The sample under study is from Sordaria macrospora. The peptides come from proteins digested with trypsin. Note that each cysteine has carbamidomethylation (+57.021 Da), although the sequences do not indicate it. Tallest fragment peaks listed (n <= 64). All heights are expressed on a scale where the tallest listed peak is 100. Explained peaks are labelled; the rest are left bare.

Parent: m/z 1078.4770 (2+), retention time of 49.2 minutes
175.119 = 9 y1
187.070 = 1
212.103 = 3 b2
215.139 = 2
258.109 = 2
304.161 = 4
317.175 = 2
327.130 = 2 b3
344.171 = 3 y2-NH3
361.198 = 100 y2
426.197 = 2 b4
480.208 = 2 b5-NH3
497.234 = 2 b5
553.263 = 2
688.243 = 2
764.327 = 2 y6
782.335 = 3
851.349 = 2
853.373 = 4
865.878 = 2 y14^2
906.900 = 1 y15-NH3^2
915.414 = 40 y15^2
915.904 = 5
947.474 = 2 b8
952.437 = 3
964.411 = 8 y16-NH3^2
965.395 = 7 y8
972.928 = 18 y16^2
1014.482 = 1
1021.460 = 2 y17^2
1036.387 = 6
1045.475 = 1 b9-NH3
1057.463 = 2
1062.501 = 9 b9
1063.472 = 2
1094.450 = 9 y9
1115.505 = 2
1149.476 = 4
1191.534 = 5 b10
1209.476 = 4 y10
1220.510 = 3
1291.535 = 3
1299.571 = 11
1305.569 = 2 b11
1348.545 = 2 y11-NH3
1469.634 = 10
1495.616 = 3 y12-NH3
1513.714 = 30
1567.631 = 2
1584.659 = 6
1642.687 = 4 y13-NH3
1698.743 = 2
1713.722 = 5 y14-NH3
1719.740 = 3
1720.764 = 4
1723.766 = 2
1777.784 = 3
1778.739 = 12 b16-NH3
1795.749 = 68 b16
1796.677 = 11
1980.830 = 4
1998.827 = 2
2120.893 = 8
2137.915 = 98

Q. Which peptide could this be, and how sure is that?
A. NPDVAFFRDENSSSNDWR [99%]

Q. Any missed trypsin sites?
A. After R8; 1 in total.

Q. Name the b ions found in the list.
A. b2, b3, b4, b5, b8, b9, b10, b11 and b16.

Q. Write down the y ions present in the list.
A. y1, y2, y6, y8, y9, y10, y14, y15, y16 and y17.